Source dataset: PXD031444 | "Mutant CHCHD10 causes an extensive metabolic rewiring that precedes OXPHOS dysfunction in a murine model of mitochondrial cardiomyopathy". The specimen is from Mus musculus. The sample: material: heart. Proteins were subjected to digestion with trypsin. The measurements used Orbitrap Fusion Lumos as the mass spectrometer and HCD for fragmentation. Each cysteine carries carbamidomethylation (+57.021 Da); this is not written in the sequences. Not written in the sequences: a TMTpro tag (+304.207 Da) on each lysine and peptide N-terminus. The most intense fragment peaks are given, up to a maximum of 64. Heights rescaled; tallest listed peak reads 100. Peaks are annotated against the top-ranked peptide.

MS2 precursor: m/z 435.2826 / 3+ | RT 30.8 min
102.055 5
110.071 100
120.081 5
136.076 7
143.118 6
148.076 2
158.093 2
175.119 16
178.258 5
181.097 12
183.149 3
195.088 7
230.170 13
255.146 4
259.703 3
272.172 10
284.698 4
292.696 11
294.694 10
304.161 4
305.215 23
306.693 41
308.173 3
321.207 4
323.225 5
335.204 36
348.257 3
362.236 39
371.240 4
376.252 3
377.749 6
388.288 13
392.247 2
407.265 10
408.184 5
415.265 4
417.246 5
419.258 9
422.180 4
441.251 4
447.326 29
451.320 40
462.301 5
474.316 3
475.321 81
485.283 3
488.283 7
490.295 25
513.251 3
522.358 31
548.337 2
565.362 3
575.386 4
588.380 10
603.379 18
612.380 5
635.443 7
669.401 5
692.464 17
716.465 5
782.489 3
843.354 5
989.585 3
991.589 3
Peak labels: 451.32 y1 +K; 522.36 y2 +A; 635.44 y3 +L; 692.46 y4 +G; 415.27 y5++ +H; 362.24 b1 +G; 475.32 b2 +I; 612.38 b3 +H; 306.69 b3++; 669.40 b4 +G; 335.20 b4++; 782.49 b5 +L; 447.33 a2; 195.09 int(HG); 308.17 int(IHG); 110.07 imm. H; 305.22 tag ion
Assignment: GIHGLAK (confident)
Modified residues: only the fixed ones | Calculated mass: 1302.8269 Da | Precursor error: -0.7 ppm | Intensity explained: 61% | Backbone bonds with an ion: 6 of 6 | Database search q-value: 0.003 | Protein: Flap endonuclease 1 (Fen1, P39749) | Protein positions: 2-8 | Taxon: Mus musculus